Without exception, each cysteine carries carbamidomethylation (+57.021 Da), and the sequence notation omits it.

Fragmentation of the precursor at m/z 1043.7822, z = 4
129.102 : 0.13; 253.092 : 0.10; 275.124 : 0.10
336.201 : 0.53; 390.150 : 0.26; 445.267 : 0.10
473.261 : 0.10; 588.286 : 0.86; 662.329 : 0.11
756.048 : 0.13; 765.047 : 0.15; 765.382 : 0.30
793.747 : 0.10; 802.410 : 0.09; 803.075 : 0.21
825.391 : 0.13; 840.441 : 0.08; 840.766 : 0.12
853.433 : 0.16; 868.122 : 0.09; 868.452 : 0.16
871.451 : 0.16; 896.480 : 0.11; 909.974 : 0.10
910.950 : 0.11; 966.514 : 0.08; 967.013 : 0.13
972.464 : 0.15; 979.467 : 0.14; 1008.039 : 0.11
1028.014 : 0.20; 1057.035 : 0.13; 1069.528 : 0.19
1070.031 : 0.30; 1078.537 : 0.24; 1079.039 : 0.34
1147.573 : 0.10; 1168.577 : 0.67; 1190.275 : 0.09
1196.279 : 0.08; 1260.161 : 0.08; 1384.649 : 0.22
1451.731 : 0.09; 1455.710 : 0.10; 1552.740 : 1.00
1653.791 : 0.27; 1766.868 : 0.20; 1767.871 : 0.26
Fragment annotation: internal HD 253.09 | internal HH 275.12 | b3 336.20 | internal HHD 390.15 | a4 445.27 | b4 473.26 | b5 588.29 | y5 662.33 | b20+++ 765.05 | b20+++ M+1 765.38 | y6 825.39 | b22+++ 840.44 | b15++ 871.45 | y7 972.46 | b18++ 1028.01 | b19-H2O++ 1069.53 | b19-NH3++ 1070.03 | b19++ 1078.54 | b19++ M+1 1079.04 | y9 1168.58 | b22++ 1260.16 | y11 1384.65 | y25++ 1451.73 | y13 1552.74 | y14 1653.79 | y15 1766.87 | y15 M+1 1767.87
Assignment: VVHHDPPLLFDLSRDPSETHILTPASEPVFYQVMER (90%)
Formula: C189H287N49O56S; Theoretical neutral mass: 4171.0837 Da; Precursor mass error: +3.8 ppm; Intensity explained: 74%; From protein: Arylsulfatase L (ARSL, P51690); Taxon: Homo sapiens; Observed mass: 4171.100 Da; Order not shown by the fragments: V1-H3, P6-D11, L12-D15, P16-E18, P24-A25, S26-E27, P28-V29, Q32-R36

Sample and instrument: The sample comes from Homo sapiens. Recorded for this sample: clinical group: histologically normal; time: fetal; material: liver; extract: basic reversed-phase peptide fractionation; method: basic reversed-phase fractionation, LTQ Orbitrap Elite; fraction: 01. Digest: trypsin. Acquired with HCD fragmentation.